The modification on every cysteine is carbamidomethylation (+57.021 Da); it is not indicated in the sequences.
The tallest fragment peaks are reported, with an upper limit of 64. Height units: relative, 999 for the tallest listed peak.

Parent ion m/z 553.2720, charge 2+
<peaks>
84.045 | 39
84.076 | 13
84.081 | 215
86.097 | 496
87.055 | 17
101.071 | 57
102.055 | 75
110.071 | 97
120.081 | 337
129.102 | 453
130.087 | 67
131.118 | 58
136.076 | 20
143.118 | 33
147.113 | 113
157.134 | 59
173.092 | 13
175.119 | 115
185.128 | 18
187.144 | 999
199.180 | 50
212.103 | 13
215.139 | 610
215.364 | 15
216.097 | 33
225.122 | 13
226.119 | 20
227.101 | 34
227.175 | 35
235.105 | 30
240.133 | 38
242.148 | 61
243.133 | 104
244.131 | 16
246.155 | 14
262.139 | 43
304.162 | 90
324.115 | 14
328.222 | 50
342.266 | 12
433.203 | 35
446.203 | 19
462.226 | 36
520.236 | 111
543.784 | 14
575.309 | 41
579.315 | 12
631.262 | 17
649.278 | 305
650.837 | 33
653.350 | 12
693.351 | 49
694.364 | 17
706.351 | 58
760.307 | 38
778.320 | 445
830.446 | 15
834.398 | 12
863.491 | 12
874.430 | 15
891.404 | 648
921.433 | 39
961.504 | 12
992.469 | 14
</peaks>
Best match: TLLEESEER
ID confidence: almost certain, 99%
PTMs: none
Formula: C45H76N12O20
Theoretical neutral mass: 1104.5299 Da
Mass error: -0.4 ppm
Intensity explained: 65%
Cleavages seen: 7 of 8
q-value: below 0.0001
Precursor neutral mass: 1104.529 Da
Residues whose order the peaks leave open: T1-L2
Fragment matches: 84.05: E-H2O immonium, 86.10: L/I immonium, 102.06: E immonium, 175.12: y1, 187.14: a2, 199.18: internal-LL-CO, 215.14: b2, 225.12: internal-LE-H2O, 227.18: internal-LL, 243.13: internal-LE, 304.16: y2, 328.22: b3, 433.20: y3, 446.20: y7^2+, 520.24: y4, 631.26: y5-H2O, 649.28: y5, 760.31: y6-H2O, 778.32: y6, 891.40: y7

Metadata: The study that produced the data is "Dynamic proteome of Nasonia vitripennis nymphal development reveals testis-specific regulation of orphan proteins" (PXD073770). In terms of species, the sample is from Nasonia vitripennis. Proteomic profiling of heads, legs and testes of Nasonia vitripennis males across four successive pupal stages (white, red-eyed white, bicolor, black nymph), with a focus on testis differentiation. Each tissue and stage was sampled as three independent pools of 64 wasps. The protein sample was treated with trypsin for digestion. Measured on Q Exactive HF.